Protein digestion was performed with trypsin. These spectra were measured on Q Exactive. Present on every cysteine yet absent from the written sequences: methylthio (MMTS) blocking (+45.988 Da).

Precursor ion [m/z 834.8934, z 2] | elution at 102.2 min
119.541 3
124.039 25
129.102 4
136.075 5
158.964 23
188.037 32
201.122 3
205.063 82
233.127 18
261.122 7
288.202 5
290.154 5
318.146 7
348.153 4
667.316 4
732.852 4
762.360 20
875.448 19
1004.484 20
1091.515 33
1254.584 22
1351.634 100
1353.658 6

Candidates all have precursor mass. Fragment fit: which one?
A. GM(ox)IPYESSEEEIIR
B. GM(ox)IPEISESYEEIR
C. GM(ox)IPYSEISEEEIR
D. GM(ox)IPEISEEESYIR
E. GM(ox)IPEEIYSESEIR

Candidate C, GM(ox)IPYSEISEEEIR. Matched b and y ions: 8 for A, 6 for B, 10 for C, 6 for D and 6 for E.

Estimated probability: 0.99
Peak annotations:
- 288.202: y2
- 762.360: y6
- 875.448: y7
- 1004.484: y8
- 1091.515: y9
- 1254.584: y10
- 1351.634: y11
- 732.852: y12^2
- 205.063: b2
- 318.146: b3
- 667.316: y11-H2O^2
- 290.154: a3
- 201.122: int. IS
- 233.127: int. PY-CO
- 261.122: int. PY
- 348.153: int. PYS
- 136.075: immonium Y